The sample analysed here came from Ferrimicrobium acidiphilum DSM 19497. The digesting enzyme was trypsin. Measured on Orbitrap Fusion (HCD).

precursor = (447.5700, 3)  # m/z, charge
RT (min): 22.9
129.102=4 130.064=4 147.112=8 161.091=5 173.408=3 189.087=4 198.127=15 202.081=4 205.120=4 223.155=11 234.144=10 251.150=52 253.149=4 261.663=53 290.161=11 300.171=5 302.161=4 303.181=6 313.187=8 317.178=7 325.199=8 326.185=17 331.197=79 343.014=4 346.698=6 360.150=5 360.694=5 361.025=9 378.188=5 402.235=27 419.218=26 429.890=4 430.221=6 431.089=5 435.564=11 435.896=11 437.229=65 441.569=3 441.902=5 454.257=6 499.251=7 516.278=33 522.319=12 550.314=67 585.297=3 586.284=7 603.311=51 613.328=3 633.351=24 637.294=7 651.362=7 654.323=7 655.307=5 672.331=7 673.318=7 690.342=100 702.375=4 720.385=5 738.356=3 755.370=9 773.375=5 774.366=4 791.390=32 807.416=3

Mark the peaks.
690.342: y7
331.197: y3
550.314: b4
437.229: b3
251.150: b2
603.311: y6
516.278: y5
791.390: y8
402.235: y4
419.218: b3-H2O
633.351: b5-H2O
326.185: b5++
522.319: a4
223.155: a2
234.144: y2
147.112: y1
313.187: y3-H2O
673.318: y7-NH3
672.331: y7-H2O
317.178: b5-H2O++
651.362: b5
499.251: y5-NH3
586.284: y6-NH3
773.375: y8-H2O
441.902: p-H2O+++ 13C
300.171: internal-LW
360.150: internal-SSNA
720.385: b6-H2O
360.694: b6-H2O++
161.091: internal-TS-CO
129.102: y1-H2O
202.081: internal-SN
302.161: y6++
189.087: internal-TS
774.366: y8-NH3
441.569: p-H2O+++
807.416: b7-H2O
585.297: y6-H2O

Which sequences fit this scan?
HLWITSSNAPSK [high, 99%]

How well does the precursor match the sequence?
The m/z calculates to 447.5701, so the error is -0.2 ppm.

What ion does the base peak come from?
Peak m/z 690.342 -> y7: the last 7 residues (SSNAPSK), charge 1+.